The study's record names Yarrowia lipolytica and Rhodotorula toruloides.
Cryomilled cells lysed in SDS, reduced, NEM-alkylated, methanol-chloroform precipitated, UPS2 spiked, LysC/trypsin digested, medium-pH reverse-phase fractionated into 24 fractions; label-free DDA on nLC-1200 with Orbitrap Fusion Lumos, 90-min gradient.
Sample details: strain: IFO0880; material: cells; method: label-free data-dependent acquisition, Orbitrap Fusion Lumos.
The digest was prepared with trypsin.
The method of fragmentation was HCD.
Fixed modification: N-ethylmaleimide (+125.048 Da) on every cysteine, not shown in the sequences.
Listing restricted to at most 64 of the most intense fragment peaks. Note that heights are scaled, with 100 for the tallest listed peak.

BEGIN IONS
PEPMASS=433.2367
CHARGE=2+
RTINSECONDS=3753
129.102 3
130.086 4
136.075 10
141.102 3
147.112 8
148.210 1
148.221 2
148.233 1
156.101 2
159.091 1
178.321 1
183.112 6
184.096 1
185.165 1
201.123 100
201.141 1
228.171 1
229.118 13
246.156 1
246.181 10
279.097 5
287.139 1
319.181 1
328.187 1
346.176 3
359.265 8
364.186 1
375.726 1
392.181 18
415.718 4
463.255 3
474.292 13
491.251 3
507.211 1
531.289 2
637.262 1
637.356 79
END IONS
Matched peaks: 147.112: y1, 246.181: y2, 359.265: y3, 474.292: y4, 637.356: y5, 319.181: y5^2, 375.726: y6^2, 229.118: b2, 392.181: b3, 507.211: b4, 129.102: y1-H2O, 130.086: y1-NH3, 228.171: y2-H2O, 201.123: a2, 364.186: a3, 279.097: int(YD), 328.187: int(DLV), 491.251: int(YDLV), 136.075: imm. Y
Best hit: DLYDLVK [near certain, 99%]
Mods: none; Chemical formula: C40H64N8O13; Mass error: -0.5 ppm; Bond coverage: 6 of 6